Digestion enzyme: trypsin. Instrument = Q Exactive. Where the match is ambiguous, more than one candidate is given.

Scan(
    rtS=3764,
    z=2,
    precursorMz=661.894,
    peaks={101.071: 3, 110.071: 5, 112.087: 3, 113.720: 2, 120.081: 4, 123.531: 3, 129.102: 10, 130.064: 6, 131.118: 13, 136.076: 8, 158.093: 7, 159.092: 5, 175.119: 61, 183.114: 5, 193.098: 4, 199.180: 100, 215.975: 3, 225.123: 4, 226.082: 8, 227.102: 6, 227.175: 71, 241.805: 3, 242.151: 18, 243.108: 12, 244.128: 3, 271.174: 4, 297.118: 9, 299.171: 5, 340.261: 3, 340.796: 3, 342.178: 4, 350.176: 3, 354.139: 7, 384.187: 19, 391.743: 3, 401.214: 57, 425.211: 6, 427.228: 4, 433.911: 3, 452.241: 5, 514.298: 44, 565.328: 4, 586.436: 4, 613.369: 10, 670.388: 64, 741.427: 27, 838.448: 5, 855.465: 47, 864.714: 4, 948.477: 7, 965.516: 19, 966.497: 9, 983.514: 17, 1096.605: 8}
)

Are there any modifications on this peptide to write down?
None.

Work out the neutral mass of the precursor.
It comes to 1321.773 Da, via (m/z − 1.00728) × 2.

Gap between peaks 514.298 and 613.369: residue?
The gap equals 99.071 and corresponds to valine (V), which has a residue mass of 99.068.

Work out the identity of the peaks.
| m/z | ion |
|---|---|
| 101.071 | imm. Q |
| 112.087 | imm. R-NH3 |
| 158.093 | y1-NH3 |
| 175.119 | y1 |
| 199.180 | a2 |
| 227.102 | int(PE) |
| 227.175 | b2 |
| 242.151 | int(IQ) |
| 243.108 | int(QN) |
| 340.261 | b3 |
| 342.178 | int(NAGV) |
| 384.187 | y3-NH3 |
| 401.214 | y3 |
| 427.228 | int(IQNA) |
| 514.298 | y4 |
| 565.328 | b5-NH3 |
| 613.369 | y5 |
| 670.388 | y6 |
| 741.427 | y7 |
| 838.448 | y8-NH3 |
| 855.465 | y8 |
| 965.516 | y9-H2O |
| 966.497 | y9-NH3 |
| 983.514 | y9 |
| 1096.605 | y10 |

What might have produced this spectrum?
LLIQNAGVLPER
Assignment confidence: secure
Competing matches: none

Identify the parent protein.
Purine nucleoside phosphorylase (BG04_1186, A0A0B6AW64), residues 225 to 236.

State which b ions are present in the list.
b2 and b3.

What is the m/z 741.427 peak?
The signal at m/z 741.427 corresponds to y7, namely the last 7 residues (AGVLPER), charge 1+.